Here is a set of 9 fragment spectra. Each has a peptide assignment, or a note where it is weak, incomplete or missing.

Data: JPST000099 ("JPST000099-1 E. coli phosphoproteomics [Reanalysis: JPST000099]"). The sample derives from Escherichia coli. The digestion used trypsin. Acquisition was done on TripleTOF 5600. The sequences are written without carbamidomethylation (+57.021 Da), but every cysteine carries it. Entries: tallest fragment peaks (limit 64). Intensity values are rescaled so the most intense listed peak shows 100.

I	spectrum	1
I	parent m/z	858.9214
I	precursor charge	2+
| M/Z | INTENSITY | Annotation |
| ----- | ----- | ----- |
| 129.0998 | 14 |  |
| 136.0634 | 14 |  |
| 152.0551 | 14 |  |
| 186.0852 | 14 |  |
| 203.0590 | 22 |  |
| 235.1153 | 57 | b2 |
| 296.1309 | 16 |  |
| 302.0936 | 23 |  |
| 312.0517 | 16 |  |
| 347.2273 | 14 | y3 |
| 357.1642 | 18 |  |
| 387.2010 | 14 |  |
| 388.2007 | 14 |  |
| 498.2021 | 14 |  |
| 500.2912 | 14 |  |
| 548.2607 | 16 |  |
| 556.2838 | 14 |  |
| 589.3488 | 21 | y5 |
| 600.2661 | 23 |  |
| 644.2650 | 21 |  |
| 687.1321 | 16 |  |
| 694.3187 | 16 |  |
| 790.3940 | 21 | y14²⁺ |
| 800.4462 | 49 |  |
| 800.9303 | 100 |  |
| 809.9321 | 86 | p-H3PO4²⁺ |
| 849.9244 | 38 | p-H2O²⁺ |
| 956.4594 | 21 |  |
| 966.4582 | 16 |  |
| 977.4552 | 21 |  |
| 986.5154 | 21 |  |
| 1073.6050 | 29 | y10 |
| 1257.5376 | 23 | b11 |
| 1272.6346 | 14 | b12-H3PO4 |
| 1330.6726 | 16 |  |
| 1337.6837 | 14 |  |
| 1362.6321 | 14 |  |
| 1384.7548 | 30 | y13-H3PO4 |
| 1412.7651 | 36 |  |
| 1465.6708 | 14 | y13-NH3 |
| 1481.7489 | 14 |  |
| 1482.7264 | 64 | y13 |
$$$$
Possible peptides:
- HPS(ph)EIVNVGDEITVK (confidence 0.90)

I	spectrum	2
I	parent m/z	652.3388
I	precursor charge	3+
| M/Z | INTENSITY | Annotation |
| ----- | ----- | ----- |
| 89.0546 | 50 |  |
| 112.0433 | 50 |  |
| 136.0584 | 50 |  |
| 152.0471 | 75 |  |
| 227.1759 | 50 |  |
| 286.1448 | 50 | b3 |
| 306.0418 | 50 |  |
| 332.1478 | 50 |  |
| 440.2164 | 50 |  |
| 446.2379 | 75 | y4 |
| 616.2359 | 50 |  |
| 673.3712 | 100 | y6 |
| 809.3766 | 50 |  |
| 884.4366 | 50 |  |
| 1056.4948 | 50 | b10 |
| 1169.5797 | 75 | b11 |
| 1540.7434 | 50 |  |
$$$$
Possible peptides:
- DAVADEVLENLLQVSPSR (confidence 0.90)

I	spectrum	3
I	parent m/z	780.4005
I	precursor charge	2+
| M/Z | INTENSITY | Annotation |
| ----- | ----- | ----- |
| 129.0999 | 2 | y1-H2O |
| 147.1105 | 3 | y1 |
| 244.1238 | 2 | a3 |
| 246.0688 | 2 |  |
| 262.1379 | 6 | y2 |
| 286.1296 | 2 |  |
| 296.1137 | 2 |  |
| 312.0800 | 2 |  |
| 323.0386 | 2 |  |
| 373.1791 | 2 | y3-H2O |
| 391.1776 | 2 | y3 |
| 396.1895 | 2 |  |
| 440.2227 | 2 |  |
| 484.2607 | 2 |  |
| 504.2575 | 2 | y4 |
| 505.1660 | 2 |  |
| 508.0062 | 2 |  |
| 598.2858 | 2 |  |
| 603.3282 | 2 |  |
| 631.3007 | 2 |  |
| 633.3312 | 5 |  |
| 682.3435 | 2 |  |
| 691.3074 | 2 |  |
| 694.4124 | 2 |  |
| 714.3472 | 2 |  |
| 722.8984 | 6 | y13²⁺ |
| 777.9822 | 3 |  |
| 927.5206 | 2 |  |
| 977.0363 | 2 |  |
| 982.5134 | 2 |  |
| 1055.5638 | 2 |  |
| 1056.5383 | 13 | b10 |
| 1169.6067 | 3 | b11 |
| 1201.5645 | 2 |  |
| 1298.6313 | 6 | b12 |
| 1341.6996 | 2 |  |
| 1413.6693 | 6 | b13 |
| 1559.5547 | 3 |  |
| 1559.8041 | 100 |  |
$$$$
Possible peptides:
- DGVSVAREIELEDK (confidence 0.90)

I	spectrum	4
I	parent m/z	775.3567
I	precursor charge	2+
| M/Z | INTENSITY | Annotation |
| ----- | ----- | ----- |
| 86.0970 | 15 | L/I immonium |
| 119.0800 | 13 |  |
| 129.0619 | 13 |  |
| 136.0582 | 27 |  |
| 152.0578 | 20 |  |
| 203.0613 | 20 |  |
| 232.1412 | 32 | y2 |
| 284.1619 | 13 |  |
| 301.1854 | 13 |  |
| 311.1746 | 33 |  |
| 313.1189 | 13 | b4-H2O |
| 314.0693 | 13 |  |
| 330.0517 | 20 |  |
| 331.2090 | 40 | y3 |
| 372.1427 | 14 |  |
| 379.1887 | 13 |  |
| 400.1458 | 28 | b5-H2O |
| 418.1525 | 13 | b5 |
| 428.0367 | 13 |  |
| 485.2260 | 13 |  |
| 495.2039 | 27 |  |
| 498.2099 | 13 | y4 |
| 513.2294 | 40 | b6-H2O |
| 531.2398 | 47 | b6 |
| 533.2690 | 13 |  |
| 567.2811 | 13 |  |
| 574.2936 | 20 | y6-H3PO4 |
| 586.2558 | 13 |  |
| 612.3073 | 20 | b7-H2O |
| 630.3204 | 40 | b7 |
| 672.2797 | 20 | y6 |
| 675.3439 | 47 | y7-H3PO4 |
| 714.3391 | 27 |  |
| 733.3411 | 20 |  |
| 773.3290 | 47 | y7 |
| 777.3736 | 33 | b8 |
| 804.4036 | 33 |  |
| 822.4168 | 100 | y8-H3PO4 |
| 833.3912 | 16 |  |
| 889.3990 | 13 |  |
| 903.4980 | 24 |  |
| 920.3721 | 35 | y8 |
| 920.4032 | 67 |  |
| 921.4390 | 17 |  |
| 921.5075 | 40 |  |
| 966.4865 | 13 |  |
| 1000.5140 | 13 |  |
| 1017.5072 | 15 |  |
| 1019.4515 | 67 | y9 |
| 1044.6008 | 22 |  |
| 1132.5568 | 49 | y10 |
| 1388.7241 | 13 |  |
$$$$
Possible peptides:
- SDAGSLVFTSSS(ph)VGR (confidence 0.75)
- SDAGSLVFTS(ph)SSVGR (confidence 0.15)
- SDAGSLVFTSS(ph)SVGR (confidence 0.10)
Same sequence; the site is what is uncertain.

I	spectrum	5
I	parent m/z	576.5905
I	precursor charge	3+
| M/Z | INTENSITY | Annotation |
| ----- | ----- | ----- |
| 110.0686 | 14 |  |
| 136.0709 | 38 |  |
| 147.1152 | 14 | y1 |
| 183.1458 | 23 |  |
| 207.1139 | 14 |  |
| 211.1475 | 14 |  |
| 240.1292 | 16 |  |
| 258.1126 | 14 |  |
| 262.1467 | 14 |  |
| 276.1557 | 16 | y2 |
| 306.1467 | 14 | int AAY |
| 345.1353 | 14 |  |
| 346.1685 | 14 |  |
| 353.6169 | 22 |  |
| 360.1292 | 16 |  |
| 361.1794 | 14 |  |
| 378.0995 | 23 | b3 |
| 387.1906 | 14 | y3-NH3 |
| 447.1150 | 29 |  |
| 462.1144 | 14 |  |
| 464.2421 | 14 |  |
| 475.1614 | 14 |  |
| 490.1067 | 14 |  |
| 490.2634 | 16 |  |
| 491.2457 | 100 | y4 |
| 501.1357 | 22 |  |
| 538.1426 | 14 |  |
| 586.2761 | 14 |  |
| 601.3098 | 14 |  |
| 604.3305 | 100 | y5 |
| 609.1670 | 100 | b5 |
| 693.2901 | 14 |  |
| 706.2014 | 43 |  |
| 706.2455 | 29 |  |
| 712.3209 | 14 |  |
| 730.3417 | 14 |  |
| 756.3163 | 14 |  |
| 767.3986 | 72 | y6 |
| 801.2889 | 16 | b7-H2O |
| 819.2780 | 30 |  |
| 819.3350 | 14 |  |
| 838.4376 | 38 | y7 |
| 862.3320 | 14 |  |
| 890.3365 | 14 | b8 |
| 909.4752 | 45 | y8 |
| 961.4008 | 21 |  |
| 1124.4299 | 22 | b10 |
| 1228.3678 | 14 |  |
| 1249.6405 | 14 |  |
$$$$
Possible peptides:
- M(ox)DDCAPIAAYISQEK (confidence 0.99)

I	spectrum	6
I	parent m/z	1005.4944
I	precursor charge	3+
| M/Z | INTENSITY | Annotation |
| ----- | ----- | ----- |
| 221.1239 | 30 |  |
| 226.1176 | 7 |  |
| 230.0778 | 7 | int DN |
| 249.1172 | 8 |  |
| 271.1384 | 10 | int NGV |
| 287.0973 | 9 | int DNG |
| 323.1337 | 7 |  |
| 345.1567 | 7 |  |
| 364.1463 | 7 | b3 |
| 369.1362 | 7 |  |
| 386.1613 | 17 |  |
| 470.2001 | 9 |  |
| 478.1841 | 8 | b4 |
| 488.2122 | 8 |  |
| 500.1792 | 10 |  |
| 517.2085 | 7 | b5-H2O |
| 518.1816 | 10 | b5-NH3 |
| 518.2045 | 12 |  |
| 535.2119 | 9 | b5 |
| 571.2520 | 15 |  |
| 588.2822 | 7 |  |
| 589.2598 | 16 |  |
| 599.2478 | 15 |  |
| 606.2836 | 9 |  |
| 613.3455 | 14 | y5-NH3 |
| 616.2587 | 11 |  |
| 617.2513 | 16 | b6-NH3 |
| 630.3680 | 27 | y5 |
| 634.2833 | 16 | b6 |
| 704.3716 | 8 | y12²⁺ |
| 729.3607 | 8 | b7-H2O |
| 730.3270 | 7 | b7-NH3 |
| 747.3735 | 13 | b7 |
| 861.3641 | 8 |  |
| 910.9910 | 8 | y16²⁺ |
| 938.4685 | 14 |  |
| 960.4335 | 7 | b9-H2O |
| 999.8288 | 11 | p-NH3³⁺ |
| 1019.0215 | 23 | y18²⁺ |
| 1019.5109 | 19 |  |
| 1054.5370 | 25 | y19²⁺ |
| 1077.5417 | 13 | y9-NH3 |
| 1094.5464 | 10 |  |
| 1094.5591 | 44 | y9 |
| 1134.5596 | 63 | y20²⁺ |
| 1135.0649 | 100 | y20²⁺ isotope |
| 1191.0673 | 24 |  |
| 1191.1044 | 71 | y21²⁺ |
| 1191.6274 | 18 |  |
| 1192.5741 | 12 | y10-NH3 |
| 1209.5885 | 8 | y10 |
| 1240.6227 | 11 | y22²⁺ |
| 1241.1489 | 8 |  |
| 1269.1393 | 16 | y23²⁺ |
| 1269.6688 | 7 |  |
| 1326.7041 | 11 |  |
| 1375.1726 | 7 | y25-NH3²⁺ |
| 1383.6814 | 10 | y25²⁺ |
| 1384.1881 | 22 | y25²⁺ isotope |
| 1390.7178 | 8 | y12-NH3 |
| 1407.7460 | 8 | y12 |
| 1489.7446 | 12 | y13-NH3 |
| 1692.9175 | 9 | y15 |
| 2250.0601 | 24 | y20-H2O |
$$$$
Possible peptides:
- TFDNGVICASEQSVVVVDSVYDAVRER (confidence 0.99)

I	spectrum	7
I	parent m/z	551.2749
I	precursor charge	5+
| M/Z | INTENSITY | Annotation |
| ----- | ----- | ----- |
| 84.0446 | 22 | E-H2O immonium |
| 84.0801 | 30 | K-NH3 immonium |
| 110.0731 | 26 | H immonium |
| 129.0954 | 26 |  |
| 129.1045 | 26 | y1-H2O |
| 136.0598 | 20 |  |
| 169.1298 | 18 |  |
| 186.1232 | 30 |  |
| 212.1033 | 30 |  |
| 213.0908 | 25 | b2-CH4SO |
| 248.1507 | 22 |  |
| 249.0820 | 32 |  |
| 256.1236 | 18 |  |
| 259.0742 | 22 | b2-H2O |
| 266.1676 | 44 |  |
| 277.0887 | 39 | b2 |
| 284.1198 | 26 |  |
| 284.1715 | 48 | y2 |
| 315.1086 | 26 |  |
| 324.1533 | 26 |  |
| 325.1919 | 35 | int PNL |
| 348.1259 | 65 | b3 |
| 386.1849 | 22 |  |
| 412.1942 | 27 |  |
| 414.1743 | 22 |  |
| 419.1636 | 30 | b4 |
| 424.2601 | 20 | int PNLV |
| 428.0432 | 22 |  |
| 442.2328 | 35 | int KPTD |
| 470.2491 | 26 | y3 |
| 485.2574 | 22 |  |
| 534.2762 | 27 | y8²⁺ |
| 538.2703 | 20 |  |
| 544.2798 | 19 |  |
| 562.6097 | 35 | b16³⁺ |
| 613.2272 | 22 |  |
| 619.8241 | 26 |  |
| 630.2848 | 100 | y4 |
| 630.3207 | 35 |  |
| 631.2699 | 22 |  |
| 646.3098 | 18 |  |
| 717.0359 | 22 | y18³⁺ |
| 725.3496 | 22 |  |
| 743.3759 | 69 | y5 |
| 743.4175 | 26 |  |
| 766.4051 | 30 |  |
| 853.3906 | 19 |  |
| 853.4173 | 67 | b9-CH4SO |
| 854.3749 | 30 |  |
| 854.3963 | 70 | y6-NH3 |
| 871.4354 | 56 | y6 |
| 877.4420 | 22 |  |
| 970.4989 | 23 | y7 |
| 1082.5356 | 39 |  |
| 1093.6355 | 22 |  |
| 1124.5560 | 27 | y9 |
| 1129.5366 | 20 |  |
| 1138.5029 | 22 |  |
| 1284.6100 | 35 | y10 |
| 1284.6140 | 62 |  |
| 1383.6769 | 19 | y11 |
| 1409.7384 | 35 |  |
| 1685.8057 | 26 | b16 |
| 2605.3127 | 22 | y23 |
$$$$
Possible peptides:
- M(ox)EAAGKPTDKPNLVCGPVQICWHK (confidence 0.99)

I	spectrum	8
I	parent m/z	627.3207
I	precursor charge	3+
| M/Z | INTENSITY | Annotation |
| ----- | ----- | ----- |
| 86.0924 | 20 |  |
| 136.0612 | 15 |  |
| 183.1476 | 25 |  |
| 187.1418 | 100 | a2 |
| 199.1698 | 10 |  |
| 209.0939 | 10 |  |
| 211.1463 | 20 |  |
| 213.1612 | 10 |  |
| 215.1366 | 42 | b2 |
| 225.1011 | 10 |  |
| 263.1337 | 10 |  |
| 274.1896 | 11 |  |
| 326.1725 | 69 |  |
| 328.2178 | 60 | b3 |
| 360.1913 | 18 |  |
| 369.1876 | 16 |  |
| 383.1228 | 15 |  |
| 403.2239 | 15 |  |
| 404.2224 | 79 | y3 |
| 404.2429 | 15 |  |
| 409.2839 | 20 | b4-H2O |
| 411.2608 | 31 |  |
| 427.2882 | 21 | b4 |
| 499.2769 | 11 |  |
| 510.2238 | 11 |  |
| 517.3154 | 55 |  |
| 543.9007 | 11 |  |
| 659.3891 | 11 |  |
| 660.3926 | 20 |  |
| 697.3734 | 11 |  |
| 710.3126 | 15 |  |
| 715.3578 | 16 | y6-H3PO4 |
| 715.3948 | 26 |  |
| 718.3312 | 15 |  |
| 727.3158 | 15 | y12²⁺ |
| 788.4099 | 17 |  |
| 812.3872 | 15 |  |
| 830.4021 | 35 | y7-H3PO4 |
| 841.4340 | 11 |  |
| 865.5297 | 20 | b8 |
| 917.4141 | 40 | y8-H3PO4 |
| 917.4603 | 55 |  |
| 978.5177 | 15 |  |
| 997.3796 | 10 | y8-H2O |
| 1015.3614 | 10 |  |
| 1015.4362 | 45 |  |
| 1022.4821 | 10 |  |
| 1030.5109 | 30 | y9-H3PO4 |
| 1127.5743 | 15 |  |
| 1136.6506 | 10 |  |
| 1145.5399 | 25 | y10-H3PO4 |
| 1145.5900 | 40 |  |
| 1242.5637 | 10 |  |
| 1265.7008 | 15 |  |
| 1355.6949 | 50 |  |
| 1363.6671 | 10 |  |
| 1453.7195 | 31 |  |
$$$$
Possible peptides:
- TILVPIDISDS(ph)ELTQR (confidence 0.98)

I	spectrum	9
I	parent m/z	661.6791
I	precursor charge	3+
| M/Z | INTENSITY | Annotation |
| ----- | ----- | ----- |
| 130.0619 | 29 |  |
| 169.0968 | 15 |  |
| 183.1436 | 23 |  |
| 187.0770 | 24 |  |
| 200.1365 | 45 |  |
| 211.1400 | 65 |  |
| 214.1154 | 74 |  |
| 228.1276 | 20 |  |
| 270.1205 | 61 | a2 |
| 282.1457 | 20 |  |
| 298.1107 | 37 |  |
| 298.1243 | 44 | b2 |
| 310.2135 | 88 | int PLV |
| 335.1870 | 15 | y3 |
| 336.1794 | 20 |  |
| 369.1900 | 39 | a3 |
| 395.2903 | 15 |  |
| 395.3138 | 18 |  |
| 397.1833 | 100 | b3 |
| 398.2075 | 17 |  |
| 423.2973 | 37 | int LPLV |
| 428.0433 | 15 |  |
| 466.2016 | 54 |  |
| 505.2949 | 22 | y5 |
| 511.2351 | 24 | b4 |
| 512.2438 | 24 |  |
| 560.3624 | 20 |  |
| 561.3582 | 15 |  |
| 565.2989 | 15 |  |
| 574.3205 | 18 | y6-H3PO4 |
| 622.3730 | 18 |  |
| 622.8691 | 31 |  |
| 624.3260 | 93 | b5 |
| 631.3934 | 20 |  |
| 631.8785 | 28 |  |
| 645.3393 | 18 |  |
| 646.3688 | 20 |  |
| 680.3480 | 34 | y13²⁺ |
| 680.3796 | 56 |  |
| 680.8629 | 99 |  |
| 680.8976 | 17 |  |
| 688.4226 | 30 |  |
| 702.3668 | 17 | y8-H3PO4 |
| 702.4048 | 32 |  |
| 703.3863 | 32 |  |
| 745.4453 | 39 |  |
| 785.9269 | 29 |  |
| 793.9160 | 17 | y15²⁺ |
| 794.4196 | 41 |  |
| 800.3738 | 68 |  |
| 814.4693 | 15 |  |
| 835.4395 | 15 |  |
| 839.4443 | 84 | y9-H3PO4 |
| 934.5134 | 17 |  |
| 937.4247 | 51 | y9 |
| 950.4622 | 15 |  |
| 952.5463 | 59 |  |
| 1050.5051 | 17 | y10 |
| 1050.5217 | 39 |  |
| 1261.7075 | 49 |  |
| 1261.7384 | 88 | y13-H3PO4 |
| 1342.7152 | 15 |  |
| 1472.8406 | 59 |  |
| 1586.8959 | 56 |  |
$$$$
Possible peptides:
- (pyro)-QWVNLPLVLHGAS(ph)GLSTK (confidence 0.90)
- (pyro)-QWVNLPLVLHGASGLST(ph)K (confidence 0.05)
Same sequence; the site is what is uncertain.